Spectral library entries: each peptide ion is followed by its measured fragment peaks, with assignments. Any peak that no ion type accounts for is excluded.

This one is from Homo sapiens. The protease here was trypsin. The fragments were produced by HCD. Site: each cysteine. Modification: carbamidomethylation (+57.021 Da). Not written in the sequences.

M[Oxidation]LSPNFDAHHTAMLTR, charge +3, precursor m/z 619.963
175.119	150	y1
197.128	190	b2-CH4SO
212.103	40	int(PN)
215.139	99	int(LT)
233.132	659	a2
261.127	621	b2
284.160	90	b3-CH4SO
348.158	200	b3
406.213	38	y7-H2O²⁺
415.221	120	y7²⁺
474.200	53	int(PNFD)
519.268	108	y9²⁺
591.328	44	y5
598.629	129	prec-CH4SO³⁺
650.314	44	y11²⁺
692.378	140	y6
707.336	109	y12²⁺
746.865	112	y13-H2O²⁺
755.864	999	y13²⁺
790.378	142	y14-H2O²⁺
799.379	732	y14²⁺
829.429	210	y7
855.923	48	y15²⁺
966.489	87	y8
1037.537	81	y9
Assignment confidence: almost certain